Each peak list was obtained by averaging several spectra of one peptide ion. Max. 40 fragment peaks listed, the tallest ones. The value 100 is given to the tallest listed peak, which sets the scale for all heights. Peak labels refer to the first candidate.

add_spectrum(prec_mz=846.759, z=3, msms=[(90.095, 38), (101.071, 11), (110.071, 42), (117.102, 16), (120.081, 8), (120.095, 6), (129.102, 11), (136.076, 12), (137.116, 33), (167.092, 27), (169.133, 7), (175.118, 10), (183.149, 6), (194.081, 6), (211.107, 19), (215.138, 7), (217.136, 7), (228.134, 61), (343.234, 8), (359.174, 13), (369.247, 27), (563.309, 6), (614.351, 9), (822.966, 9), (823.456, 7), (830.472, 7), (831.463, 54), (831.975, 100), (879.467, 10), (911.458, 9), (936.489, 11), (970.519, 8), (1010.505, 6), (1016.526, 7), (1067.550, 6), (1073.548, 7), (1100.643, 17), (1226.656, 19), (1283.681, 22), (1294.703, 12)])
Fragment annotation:
228.13  b2 +VQ
359.17  b3 +M
211.11  b2-NH3
101.07  Q immonium
110.07  H immonium
Proposed peptides:
- VQMLAQAAEEHPLHGGTGIAHT(+57.02)R(+57.02)	60%

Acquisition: Organism(s): Escherichia coli. Fragment ions were generated by HCD.